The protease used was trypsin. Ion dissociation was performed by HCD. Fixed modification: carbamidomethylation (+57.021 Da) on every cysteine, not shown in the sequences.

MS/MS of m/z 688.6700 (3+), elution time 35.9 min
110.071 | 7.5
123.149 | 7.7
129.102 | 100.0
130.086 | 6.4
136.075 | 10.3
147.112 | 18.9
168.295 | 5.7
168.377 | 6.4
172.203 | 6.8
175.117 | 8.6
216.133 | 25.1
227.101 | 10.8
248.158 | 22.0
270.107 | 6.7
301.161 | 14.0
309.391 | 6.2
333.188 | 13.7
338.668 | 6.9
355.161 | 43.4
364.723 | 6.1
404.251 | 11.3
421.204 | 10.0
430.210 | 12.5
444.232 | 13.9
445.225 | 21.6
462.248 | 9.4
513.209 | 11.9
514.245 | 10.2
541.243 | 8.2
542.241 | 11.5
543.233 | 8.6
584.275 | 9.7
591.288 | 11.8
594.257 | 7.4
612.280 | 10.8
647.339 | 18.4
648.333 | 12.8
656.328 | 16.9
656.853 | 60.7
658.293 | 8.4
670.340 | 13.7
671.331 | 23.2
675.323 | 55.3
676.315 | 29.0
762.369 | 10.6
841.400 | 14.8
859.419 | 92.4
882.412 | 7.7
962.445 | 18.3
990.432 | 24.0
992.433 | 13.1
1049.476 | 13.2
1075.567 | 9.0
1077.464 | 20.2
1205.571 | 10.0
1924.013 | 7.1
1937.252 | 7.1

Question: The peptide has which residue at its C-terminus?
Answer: Lysine [K].

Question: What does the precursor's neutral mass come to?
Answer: The value is 2062.988 Da, the product of (m/z − 1.00728) and 3.

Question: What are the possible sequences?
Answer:
* SGRPYNPSMSKPDGWGVTK	confident

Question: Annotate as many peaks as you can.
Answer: 147.112 y1 +K; 248.158 y2 +T; 404.251 y4 +GV; 647.339 y6 +GW; 762.369 y7 +D; 882.412 y16 2+; 301.161 b3 +SGR; 675.323 b6 +PYN; 859.419 b8 +PS; 430.210 b8 2+; 990.432 b9 +M; 1077.464 b10 +S; 1205.571 b11 +K; 129.102 y1-H2O; 130.086 y1-NH3; 658.293 b6-NH3; 841.400 b8-H2O; 421.204 b8-H2O 2+; 962.445 a9; 1049.476 a10; 270.107 int(PDG); 513.209 int(PDGWG); 136.075 imm Y

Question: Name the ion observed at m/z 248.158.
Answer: The ion y2 gives the peak at m/z 248.158; it corresponds to the last 2 residues (TK), charge 1+.

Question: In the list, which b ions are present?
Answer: b3, b6, b8, b9, b10 and b11.

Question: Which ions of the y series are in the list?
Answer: y1, y2, y4, y6, y7 and y16.

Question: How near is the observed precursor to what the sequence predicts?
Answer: The computed m/z is 688.6704; the error is therefore -0.6 ppm.